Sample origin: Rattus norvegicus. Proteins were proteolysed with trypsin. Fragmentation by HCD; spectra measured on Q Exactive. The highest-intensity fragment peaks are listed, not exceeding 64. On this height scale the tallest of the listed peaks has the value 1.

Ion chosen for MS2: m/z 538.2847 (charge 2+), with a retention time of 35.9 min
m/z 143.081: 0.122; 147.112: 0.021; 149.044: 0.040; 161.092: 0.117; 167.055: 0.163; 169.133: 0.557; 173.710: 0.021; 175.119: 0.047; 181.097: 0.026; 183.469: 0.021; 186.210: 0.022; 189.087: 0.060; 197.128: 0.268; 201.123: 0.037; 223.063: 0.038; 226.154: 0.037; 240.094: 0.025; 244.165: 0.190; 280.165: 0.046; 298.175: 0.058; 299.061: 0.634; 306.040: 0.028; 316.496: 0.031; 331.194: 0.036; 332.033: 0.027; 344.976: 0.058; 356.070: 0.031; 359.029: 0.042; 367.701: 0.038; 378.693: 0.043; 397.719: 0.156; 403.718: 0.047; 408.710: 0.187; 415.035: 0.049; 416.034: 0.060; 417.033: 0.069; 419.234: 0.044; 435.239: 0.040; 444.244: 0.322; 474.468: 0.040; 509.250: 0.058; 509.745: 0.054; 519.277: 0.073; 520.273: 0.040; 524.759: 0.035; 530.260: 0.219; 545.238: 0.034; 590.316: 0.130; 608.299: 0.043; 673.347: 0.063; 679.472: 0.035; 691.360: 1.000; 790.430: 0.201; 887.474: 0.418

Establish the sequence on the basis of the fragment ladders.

Given a precursor m/z of 538.2847 and a charge of 2+, the neutral mass equals 1074.555 Da.

y series | from C-terminus | start H2O + H+ (19.018):
y1 147.112: +128.094 = K
y2 244.165: +97.053 = P
y3 331.194: +87.029 = S
y5 519.277: +188.083 = a mass that would fit S + T
y6 590.316: +71.039 = A
y7 691.360: +101.044 = T
y8 790.430: +99.070 = V
y9 887.474: +97.044 = P
Delta (MH+ - last y): 188.09 = a mass that would fit S + T

Partial sequence: (188.09 Da)PVTA(188.083 Da)SPK.

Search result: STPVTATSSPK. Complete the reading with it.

ST weighs 188.080, for the gap of 188.09.
TS weighs 188.080, for the gap of 188.083.
Calculated mass 1074.556 Da; observed 1074.555 Da.

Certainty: near certain
Labelled peaks:
* 691.360 = y(7)
* 169.133 = int. PV-CO
* 887.474 = y(9)
* 444.244 = y(9)++
* 197.128 = int. PV
* 790.430 = y(8)
* 244.165 = y(2)
* 590.316 = y(6)
* 161.092 = a(2)
* 519.277 = y(5)
* 673.347 = y(7)-H2O
* 189.087 = b(2)
* 298.175 = int. TPV
* 280.165 = int. TPV-H2O
* 435.239 = y(9)-H2O++
* 226.154 = y(2)-H2O
* 201.123 = int. VT
* 331.194 = y(3)
* 147.112 = y(1)